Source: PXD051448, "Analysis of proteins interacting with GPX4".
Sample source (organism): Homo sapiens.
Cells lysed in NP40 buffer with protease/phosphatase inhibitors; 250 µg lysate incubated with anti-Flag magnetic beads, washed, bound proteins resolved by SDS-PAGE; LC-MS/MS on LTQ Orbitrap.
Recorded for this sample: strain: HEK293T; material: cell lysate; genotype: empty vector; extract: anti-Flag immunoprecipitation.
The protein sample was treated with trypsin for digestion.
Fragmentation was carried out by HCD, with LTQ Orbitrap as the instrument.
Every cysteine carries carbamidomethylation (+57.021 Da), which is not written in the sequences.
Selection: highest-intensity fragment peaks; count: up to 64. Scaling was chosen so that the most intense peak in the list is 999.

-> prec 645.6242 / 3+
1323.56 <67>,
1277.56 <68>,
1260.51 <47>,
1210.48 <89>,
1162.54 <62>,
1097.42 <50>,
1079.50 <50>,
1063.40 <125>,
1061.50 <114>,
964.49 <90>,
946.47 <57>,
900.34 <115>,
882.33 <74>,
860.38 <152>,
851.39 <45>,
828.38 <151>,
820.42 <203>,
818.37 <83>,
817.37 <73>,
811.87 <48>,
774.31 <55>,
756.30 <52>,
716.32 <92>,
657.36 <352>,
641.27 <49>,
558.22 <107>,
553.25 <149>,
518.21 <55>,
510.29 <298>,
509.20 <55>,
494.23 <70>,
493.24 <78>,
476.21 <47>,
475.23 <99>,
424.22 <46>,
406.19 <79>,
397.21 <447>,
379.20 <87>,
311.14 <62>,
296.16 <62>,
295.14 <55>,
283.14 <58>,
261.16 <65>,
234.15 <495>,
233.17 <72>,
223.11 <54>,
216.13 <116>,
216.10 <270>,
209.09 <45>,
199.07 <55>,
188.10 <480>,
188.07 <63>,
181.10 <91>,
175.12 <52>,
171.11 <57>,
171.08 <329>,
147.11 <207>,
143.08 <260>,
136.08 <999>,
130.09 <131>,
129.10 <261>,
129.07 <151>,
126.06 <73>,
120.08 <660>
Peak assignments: {"imm. F": 120.08, "y1-H2O+": 129.10, "y1-NH3+": 130.09, "imm. Y": 136.08, "y1+": 147.11, "a2+": 188.10, "b2-NH3+": 199.07, "b2+": 216.10, "y2-H2O+": 216.13, "internal-FL-CO": 233.17, "y2+": 234.15, "internal-FL": 261.16, "internal-YF-CO": 283.14, "b3-H2O+": 295.14, "internal-TPP": 296.16, "internal-YF": 311.14, "y3-H2O+": 379.20, "y3+": 397.21, "internal-YFL": 424.22, "b5-H2O+": 493.24, "b5-NH3+": 494.23, "y4+": 510.29, "internal-PPTM(+15.99)D": 558.22, "b6-NH3+": 641.27, "y5+": 657.36, "b7-NH3+": 756.30, "y14++": 811.87, "y6+": 820.42, "y15-CH4SO++": 828.38, "y15++": 860.38, "y8-H2O+": 946.47, "y8+": 964.49, "y9-H2O+": 1061.50, "y9+": 1079.50, "b11-H2O+": 1097.42, "y10+": 1162.54, "y11+": 1277.56}
Matches:
- NTPPTM(+15.99)DT(-18.01)DGSYFLYSK	very weak, 30%
- NTPPT(-18.01)M(+15.99)DTDGSYFLYSK	very weak, 20%
- NTPPTM(+15.99)DTD(-18.01)GSYFLYSK	very weak, 15%
- NTPPTM(+15.99)DTDGS(-18.01)YFLYSK	very weak, 10%
The site of the modification is ambiguous.
Neutral mass: 1933.851 Da